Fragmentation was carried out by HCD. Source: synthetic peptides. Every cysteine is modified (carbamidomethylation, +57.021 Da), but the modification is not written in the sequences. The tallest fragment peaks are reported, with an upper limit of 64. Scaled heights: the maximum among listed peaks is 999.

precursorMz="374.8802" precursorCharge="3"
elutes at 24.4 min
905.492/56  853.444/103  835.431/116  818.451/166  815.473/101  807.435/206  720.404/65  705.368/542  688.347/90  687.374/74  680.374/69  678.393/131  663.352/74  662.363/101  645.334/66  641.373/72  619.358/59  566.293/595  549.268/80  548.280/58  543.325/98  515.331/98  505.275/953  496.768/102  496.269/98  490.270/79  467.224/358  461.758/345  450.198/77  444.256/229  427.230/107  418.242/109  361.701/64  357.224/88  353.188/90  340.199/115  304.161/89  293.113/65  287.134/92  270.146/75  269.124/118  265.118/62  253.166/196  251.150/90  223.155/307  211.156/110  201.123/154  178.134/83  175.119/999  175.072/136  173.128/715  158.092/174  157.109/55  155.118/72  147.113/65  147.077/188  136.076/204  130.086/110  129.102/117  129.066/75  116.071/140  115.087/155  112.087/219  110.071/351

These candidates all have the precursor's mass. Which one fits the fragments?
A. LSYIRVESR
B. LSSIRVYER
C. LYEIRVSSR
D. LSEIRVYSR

Candidate B, LSSIRVYER. Matched b and y ions by option: 5 for A, 9 for B, 2 for C and 5 for D.

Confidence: very strong
Peak assignments:
y1	175.119
y2	304.161
y3	467.224
y4	566.293
y5++	361.701
y6++	418.242
y7++	461.758
y8++	505.275
b2	201.123
y1-H2O	157.109
y1-NH3	158.092
y2-NH3	287.134
y3-NH3	450.198
y4-H2O	548.280
y4-NH3	549.268
y5-NH3	705.368
y5-NH3++	353.188
y6-NH3	818.451
y7-NH3	905.492
y8-H2O++	496.269
b3-H2O	270.146
a2	173.128
int(SS-CO)	147.077
int(SS)	175.072
int(YE-CO)	265.118
int(YE)	293.113
int(SIR)	357.224
int(SSIR)	444.256
imm. R-NH3	112.087
imm. Y	136.076
y8-H2O++ isotope	496.768